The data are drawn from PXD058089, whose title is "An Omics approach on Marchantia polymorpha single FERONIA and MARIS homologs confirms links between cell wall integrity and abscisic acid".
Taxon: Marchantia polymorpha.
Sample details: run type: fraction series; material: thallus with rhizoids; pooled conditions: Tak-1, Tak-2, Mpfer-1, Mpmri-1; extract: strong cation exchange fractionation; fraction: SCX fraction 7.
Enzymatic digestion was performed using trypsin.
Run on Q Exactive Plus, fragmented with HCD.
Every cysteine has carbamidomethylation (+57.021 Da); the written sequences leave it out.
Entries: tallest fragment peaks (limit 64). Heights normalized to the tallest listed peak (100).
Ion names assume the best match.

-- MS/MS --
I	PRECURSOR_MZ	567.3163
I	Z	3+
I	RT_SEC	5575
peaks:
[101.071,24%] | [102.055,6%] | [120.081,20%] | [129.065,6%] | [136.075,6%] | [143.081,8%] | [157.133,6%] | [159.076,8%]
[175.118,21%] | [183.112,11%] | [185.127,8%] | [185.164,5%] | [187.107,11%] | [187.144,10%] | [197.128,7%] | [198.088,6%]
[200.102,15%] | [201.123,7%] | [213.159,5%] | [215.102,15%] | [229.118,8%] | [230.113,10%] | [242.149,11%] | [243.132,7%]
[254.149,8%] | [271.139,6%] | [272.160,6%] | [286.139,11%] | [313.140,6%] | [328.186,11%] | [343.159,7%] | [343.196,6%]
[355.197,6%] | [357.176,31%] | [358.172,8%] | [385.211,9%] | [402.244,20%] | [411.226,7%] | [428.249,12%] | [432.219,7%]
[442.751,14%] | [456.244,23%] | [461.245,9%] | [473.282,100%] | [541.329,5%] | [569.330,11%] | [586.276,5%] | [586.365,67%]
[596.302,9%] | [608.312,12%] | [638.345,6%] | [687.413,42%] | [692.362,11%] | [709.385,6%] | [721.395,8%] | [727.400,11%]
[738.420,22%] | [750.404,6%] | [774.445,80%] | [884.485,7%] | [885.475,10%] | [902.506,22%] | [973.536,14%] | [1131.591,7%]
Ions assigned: a2 101.071 | b2 129.065 | internal AA 143.081 | internal IA-28 157.133 | internal SA 159.076 | y1 175.118 | internal LS-18 183.112 | internal IA 185.127 | internal VL-28 185.164 | internal DV-28 187.107 | internal AQ 200.102 | internal LS 201.123 | internal VL 213.159 | internal DV 215.102 | internal ID 229.118 | internal SAA 230.113 | b3 242.149 | internal LSA-18 254.149 | internal AAQ 271.139 | internal LSA 272.160 | internal GID 286.139 | internal IDV 328.186 | internal LSAA 343.196 | b4 357.176 | internal SAAQ 358.172 | y3 402.244 | a5 428.249 | y8-18^2 442.751 | b5 456.244 | y4 473.282 | a6 541.329 | b6 569.330 | y5 586.365 | b7-18 638.345 | y6 687.413 | b8-18 709.385 | b8 727.400 | y7 774.445 | y8-18 884.485 | y8-17 885.475 | y8 902.506 | y9 973.536
Ranked matches:
1. AGIDVLSAAQSTIANLR 99%
PTMs: none; Monoisotopic mass: 1698.9264 Da; Bonds covered: 13 of 16